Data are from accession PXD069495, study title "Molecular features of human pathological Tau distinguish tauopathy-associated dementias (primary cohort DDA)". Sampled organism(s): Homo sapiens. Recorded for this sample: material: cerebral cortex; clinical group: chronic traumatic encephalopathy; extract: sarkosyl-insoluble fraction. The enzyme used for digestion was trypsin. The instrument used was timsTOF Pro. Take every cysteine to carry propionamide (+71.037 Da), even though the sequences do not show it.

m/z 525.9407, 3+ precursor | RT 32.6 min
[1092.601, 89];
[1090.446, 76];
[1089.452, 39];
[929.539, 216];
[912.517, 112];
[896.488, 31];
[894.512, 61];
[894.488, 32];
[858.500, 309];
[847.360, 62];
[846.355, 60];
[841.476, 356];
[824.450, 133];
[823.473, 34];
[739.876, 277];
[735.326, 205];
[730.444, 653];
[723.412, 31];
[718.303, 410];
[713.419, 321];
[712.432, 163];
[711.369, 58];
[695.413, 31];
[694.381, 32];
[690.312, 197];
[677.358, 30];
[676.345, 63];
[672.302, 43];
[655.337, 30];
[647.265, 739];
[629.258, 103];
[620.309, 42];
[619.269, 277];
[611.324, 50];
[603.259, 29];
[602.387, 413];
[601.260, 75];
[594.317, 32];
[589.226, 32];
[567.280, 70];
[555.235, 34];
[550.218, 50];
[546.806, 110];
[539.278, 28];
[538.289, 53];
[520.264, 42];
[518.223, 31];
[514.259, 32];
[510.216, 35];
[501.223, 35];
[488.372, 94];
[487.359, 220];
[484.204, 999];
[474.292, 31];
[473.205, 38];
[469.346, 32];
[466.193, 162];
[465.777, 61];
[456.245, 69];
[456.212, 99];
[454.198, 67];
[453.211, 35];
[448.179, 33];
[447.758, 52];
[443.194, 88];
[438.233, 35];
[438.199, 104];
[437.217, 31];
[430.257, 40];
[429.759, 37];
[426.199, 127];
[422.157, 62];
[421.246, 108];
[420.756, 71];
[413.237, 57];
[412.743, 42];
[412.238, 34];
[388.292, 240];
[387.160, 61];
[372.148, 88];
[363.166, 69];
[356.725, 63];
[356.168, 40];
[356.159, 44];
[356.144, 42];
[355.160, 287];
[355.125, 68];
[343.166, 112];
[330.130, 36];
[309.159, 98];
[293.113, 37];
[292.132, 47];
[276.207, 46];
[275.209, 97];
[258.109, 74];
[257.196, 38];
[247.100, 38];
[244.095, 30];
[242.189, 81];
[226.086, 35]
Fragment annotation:
275.209	y2
388.292	y3
487.359	y4
602.387	y5
730.444	y6
858.500	y7
429.759	y7^2
929.539	y8
1092.601	y9
546.806	y9^2
611.324	y10^2
711.369	y12^2
739.876	y13^2
355.160	b4
484.204	b5
647.265	b6
718.303	b7
846.355	b8
1089.452	b10
257.196	y2-H2O
469.346	y4-H2O
712.432	y6-H2O
713.419	y6-NH3
356.725	y6-H2O^2
841.476	y7-NH3
420.756	y7-H2O^2
421.246	y7-NH3^2
912.517	y8-NH3
538.289	y9-NH3^2
466.193	b5-H2O
629.258	b6-H2O
456.212	a5
619.269	a6
690.312	a7
520.264	precursor-NH3^3
244.095	QD internal
258.109	GAE internal
293.113	EY internal
330.130	AEE internal
363.166	YAQ internal
372.148	QQD internal
422.157	EEY internal
456.245	QDVL internal
430.257	y7^2 isotope
847.360	b8 isotope
Likeliest peptide: PGAEEYAQQDVLKK
Confidence: 0.99
Next best: none found
Elemental formula: C69H110N18O24 | Calculated monoisotopic mass: 1574.7940 Da | Mass error: +4.0 ppm | Share of listed intensity explained: 73% | Cleavages seen: 11 of 13 | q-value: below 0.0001 | From protein: 2',3'-cyclic-nucleotide 3'-phosphodiesterase (CNP, P09543) | Residues: 263-276 | Neutral mass: 1574.800 Da | Specificity: one end was not made by the enzyme